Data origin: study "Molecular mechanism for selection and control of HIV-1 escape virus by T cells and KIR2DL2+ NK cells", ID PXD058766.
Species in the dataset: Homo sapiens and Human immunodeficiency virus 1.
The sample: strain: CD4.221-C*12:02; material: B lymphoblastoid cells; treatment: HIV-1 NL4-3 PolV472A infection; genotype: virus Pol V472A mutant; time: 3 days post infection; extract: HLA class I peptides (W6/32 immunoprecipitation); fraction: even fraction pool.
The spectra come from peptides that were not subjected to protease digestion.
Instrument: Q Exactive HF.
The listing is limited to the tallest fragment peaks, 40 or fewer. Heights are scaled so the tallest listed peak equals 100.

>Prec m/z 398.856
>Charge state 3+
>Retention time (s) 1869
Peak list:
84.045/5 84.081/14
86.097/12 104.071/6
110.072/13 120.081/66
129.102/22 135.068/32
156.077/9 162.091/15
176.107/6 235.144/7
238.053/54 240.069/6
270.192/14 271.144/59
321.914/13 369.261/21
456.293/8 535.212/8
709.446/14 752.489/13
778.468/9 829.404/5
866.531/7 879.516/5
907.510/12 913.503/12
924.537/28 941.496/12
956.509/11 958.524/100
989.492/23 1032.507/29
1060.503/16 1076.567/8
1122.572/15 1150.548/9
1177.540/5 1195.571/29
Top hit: FTKNFGTENH (60%)
Observed mass: 1193.546 Da
Peak assignments: 84.045 = Imm-E-H2O; 84.081 = Imm-K-NH3; 110.072 = Imm-H; 120.081 = Imm-F; 156.077 = y1